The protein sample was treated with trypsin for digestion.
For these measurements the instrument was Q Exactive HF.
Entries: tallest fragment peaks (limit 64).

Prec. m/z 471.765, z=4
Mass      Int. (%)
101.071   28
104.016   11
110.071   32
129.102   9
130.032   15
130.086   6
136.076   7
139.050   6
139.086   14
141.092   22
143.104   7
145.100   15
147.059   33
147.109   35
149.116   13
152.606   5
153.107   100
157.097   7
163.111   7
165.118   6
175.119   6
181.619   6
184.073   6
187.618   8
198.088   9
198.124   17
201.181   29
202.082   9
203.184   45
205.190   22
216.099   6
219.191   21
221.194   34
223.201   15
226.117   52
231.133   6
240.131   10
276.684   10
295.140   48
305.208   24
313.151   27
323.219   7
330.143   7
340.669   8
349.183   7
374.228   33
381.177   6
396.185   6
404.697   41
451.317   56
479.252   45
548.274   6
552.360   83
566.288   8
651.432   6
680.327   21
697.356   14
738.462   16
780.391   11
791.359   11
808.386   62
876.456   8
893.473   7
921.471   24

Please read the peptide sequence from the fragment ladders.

Precursor m/z 471.765, charge 4+, neutral mass 1883.031 Da.

y fragments, read from the C-terminus, starting with one water and one proton (19.018):
y1 451.317: +432.299 = K(+304.21)
y2 552.360: +101.043 = T
y3 651.432: +99.072 = V
y4 738.462: +87.030 = S
Last y ion to MH+: 1145.58 = a gap, not read here

b series read N-terminus first; origin at a proton (1.007):
b? 479.252: +478.245 = a gap, not read here
b? 566.288: +87.036 = S
b? 680.327: +114.039 = N
b? 808.386: +128.059 = Q
b? 921.471: +113.085 = L/I

Given the precursor mass, the b ion at 921.471 and the y ion at 738.462 break bonds that are 225.11 apart: a gap that fits P + Q (order open)

That gives (478.245 Da)SNQL(225.11 Da)SVTK(+304.21); these steps do not settle the rest. L = Leu or Ile.

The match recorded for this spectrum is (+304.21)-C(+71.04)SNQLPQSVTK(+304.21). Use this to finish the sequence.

(+304.21)-C(+71.04) weighs 478.252, for the gap of 478.245.
PQ weighs 225.111, for the gap of 225.11.
The peptide's calculated mass is 1883.040 Da.

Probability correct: 0.90
Fragment annotation: 101.07 immonium Q, 276.68 y2²⁺, 451.32 y1, 479.25 b1, 548.27 b2-H2O, 552.36 y2, 566.29 b2, 651.43 y3, 680.33 b3, 738.46 y4, 780.39 a4, 791.36 b4-NH3, 808.39 b4, 893.47 a5, 921.47 b5